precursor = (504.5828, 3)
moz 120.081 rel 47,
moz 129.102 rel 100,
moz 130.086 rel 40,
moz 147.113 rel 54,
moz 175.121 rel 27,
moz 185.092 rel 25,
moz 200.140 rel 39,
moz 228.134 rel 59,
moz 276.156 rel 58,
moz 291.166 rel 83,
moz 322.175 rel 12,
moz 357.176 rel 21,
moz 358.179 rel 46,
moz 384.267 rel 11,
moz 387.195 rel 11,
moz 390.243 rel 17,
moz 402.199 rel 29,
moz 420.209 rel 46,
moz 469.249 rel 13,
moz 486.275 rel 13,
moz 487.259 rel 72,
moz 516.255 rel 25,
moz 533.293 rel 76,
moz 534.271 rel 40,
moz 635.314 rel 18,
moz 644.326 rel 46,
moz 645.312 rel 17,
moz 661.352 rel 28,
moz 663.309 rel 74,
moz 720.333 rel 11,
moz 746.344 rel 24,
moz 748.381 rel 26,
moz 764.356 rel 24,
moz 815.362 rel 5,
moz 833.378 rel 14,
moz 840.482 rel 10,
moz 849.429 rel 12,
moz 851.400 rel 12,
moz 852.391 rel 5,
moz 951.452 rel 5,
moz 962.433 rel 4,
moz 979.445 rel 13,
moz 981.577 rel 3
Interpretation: ERTFETSQLESGK
Chance of being right: 99%
Modified residues: none; Explained intensity: 64%; Bonds covered: 9 of 12; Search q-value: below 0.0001; Neutral mass: 1510.727 Da; Residues the ladder does not order: E1-T3, S11-G12
Assignments:
120.081	imm(F)
129.102	y1-H2O
130.086	y1-NH3
147.113	y1
291.166	y3
322.175	y6-H2O^2
387.195	b3
402.199	y4-H2O
420.209	y4
516.255	b4-H2O
533.293	y5
534.271	b4
635.314	a5
644.326	y6-NH3
661.352	y6
663.309	b5
746.344	b6-H2O
748.381	y7
764.356	b6
833.378	b7-H2O
849.429	y8
951.452	a8
979.445	b8

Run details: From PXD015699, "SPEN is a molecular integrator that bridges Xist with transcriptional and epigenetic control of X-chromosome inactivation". The sample was sourced from Mus musculus. Nuclear extracts from 50 million cells, sonication and Benzonase digestion, overnight GFP-trap magnetic agarose immunoprecipitation, five washes. Sample conditions: material: nuclear extract; extract: GFP-trap immunoprecipitate. For digestion, trypsin was used. Run on Q Exactive HF-X, fragmented with HCD.